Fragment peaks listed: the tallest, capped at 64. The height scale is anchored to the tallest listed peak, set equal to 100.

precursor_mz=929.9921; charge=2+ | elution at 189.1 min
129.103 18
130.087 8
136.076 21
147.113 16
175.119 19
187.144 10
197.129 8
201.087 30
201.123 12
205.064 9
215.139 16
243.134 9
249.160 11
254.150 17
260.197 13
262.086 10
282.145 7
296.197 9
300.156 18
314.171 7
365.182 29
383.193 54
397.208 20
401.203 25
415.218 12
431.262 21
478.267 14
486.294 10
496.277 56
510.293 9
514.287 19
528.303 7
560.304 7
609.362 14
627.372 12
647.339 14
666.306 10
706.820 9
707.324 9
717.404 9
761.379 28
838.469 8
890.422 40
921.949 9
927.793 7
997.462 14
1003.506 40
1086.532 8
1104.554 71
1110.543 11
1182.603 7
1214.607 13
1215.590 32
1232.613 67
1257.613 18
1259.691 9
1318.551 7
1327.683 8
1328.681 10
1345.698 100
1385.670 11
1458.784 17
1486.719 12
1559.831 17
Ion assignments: y1 +K = 147.113, y2 +I = 260.197, y4 +GN = 431.262, y5 +E = 560.304, y6 +S = 647.339, y7 +N = 761.379, y8 +E = 890.422, y9 +L = 1003.506, y10 +T = 1104.554, y11 +Q = 1232.613, y12 +L = 1345.698, y13 +I = 1458.784, y14 +T = 1559.831, b2 +EA = 201.087, b3 +V = 300.156, b4 +T = 401.203, b5 +I = 514.287, b6 +L = 627.372, y1-H2O = 129.103, y1-NH3 = 130.087, y11-H2O = 1214.607, y11-NH3 = 1215.590, y12-H2O = 1327.683, y12-NH3 = 1328.681, b3-H2O = 282.145, b4-H2O = 383.193, b5-H2O = 496.277, b6-H2O = 609.362, b8-H2O = 838.469, a5 = 486.294, internal-TI-CO = 187.144, internal-TI-H2O = 197.129, internal-VT = 201.123, internal-TI = 215.139, internal-LE = 243.134
Best match: EAVTILQTLENSEGNIK, very high
Modified residues: none; Theoretical neutral mass: 1857.9684 Da; Matched intensity: 71%; Cleavages seen: 14 of 16; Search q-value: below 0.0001; Source protein: LP07472p (SKI3, Q6NNB2); Organism: Drosophila melanogaster; Residues whose order the peaks leave open: E1-A2, G14-N15

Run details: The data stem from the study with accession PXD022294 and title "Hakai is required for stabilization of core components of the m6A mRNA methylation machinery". Taxon: Drosophila melanogaster. Sample conditions: strain: S2R+; material: cells; genotype: control knockdown (lacZ dsRNA). Digestion: trypsin. Instrument: Q Exactive Plus, HCD.